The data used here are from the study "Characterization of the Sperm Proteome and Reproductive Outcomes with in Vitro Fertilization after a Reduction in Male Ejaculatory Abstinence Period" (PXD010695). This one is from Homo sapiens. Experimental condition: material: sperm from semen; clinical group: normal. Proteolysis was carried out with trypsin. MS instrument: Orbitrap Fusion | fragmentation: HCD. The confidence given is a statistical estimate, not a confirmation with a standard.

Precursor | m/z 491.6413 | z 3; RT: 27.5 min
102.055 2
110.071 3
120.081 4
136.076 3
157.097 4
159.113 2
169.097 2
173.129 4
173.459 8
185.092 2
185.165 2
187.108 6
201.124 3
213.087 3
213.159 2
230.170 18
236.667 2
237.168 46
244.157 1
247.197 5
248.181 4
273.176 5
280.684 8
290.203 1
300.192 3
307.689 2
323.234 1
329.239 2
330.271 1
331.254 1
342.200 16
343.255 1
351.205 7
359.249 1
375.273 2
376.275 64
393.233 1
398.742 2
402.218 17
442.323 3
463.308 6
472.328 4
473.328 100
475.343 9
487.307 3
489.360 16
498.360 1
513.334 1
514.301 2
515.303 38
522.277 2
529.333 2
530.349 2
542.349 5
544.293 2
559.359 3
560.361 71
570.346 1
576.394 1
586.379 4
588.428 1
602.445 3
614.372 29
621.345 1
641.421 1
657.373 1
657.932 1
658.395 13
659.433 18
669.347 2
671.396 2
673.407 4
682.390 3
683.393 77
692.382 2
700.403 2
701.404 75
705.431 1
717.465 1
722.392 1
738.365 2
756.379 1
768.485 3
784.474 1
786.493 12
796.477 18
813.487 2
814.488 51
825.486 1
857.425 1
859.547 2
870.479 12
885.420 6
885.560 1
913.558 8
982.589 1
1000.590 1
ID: (+229.16)-GDIVSLVSPK(+229.16), probability 0.99
Theoretical neutral mass: 1471.9016 Da
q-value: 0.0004
Protein: Mitochondrial inner membrane protease subunit 2 (IMMP2L, Q96T52)
Residues: 74-83
Neutral mass: 1471.902 Da
Residues whose order the peaks leave open: G1-D2
Matched peaks: 157.097 [internal-SP-CO], 159.113 [internal-VS-CO], 169.097 [internal-VS-H2O], 173.129 [internal-SL-CO], 185.092 [internal-SP], 185.165 [internal-IV-CO], 187.108 [internal-VS], 201.124 [internal-SL], 213.159 [internal-IV], 230.170 [intact tag], 237.168 [y2²⁺], 280.684 [y3²⁺], 300.192 [internal-IVS], 359.249 [y1-NH3], 376.275 [y1], 402.218 [b2], 473.328 [y2], 487.307 [a3], 515.303 [b3], 542.349 [y3-H2O], 560.361 [y3], 586.379 [a4], 614.372 [b4], 641.421 [y4-H2O], 659.433 [y4], 673.407 [a5], 683.393 [b5-H2O], 701.404 [b5], 786.493 [a6], 796.477 [b6-H2O], 814.488 [b6], 859.547 [y6], 885.560 [a7], 913.558 [b7], 1000.590 [b8]